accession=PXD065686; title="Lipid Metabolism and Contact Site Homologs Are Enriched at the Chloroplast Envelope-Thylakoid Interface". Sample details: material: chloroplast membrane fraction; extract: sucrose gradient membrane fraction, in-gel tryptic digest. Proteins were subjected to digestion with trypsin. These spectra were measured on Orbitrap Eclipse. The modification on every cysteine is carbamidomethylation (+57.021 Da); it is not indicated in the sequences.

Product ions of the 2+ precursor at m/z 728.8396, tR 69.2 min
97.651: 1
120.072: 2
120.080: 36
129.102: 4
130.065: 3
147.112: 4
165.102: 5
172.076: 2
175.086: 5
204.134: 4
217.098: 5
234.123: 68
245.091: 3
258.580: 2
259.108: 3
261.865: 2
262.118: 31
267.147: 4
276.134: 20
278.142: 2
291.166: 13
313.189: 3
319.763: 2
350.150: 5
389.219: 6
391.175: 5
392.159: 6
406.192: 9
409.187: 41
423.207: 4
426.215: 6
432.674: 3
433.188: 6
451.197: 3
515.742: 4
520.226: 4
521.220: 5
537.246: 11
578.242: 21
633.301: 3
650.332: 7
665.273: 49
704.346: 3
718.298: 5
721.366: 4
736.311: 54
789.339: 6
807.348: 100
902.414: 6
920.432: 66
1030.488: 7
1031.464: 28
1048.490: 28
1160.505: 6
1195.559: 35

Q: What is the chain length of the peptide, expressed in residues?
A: Its length is 14 residues.

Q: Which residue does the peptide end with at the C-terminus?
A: K, lysine.

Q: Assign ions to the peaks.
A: y1 = 147.112, y2 = 204.134, y3 = 291.166, y4 = 406.192, y5 = 521.220, y6 = 578.242, y7 = 665.273, y8 = 736.311, y9 = 807.348, y10 = 920.432, y11 = 1048.490, y12 = 1195.559, b2 = 262.118, b3 = 409.187, b4 = 537.246, b5 = 650.332, b6 = 721.366, y1-H2O = 129.102, y8-H2O = 718.298, y9-H2O = 789.339, y10-H2O = 902.414, y11-H2O = 1030.488, y11-NH3 = 1031.464, y11-H2O++ = 515.742, b2-NH3 = 245.091, b3-H2O = 391.175, b3-NH3 = 392.159, b5-NH3 = 633.301, b6-NH3 = 704.346, a2 = 234.123, FQ internal = 276.134, QLA internal = 313.189, FQL internal = 389.219, F immonium = 120.080

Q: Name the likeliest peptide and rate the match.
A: NFFQLAASGDDSGK
Certainty: 99%
Alternative assignments: n/a

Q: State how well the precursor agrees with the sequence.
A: The computed m/z is 728.8388; the error is therefore +1.1 ppm.